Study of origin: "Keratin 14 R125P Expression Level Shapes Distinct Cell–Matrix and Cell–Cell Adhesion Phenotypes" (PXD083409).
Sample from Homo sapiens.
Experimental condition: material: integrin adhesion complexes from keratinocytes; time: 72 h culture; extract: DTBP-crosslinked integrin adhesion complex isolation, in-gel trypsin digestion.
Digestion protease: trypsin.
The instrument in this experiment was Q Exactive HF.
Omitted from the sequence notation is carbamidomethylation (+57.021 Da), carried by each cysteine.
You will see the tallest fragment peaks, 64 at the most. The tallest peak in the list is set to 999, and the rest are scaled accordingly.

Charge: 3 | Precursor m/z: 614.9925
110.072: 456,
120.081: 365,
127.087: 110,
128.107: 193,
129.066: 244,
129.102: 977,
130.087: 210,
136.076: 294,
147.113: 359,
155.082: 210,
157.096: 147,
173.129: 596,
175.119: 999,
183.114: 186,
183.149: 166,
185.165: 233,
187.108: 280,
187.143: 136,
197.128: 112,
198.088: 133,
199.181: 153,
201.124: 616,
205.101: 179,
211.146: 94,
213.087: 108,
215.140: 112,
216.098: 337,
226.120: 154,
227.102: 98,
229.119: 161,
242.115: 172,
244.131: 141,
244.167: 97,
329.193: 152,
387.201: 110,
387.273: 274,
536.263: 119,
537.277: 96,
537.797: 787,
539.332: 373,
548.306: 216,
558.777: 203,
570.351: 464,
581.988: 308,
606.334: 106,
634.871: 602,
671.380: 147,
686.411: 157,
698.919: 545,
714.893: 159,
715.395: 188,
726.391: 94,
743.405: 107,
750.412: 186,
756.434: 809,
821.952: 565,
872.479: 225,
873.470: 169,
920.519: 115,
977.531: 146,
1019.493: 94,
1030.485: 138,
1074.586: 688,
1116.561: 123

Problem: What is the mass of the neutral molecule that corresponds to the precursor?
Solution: 1841.956 Da, the result of (m/z minus 1.00728) times 3.

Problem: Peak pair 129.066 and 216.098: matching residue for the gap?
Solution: The distance between the peaks is 87.032, which fits the residue mass of serine (S), 87.032.

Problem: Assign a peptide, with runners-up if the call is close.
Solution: GASQASGPLPGPHFPLPGR
How sure: very strong, 99%

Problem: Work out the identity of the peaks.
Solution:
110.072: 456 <immonium H>,
120.081: 365 <immonium F>,
127.087: 110 <n/a>,
128.107: 193 <n/a>,
129.066: 244 <b2>,
129.102: 977 <n/a>,
130.087: 210 <n/a>,
136.076: 294 <n/a>,
147.113: 359 <n/a>,
155.082: 210 <n/a>,
157.096: 147 <n/a>,
173.129: 596 <n/a>,
175.119: 999 <y1>,
183.114: 186 <n/a>,
183.149: 166 <n/a>,
185.165: 233 <n/a>,
187.108: 280 <n/a>,
187.143: 136 <n/a>,
197.128: 112 <n/a>,
198.088: 133 <b3-H2O>,
199.181: 153 <n/a>,
201.124: 616 <n/a>,
205.101: 179 <n/a>,
211.146: 94 <n/a>,
213.087: 108 <n/a>,
215.140: 112 <n/a>,
216.098: 337 <b3>,
226.120: 154 <n/a>,
227.102: 98 <n/a>,
229.119: 161 <n/a>,
242.115: 172 <internal-SGP>,
244.131: 141 <n/a>,
244.167: 97 <n/a>,
329.193: 152 <y3>,
387.201: 110 <n/a>,
387.273: 274 <n/a>,
536.263: 119 <internal-PGPHF>,
537.277: 96 <n/a>,
537.797: 787 <y10 2+>,
539.332: 373 <y5>,
548.306: 216 <n/a>,
558.777: 203 <n/a>,
570.351: 464 <n/a>,
581.988: 308 <n/a>,
606.334: 106 <n/a>,
634.871: 602 <n/a>,
671.380: 147 <y13 2+>,
686.411: 157 <n/a>,
698.919: 545 <n/a>,
714.893: 159 <y14 2+>,
715.395: 188 <y14 2+ isotope>,
726.391: 94 <n/a>,
743.405: 107 <n/a>,
750.412: 186 <y15 2+>,
756.434: 809 <n/a>,
821.952: 565 <n/a>,
872.479: 225 <n/a>,
873.470: 169 <n/a>,
920.519: 115 <y8>,
977.531: 146 <y9>,
1019.493: 94 <n/a>,
1030.485: 138 <n/a>,
1074.586: 688 <y10>,
1116.561: 123 <n/a>

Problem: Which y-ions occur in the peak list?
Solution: y1, y3, y5, y8, y9, y10, y13, y14 and y15.

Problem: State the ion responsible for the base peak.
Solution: The ion y1 gives the peak at m/z 175.119; it corresponds to the last residue (R), charge 1+.

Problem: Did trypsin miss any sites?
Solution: None.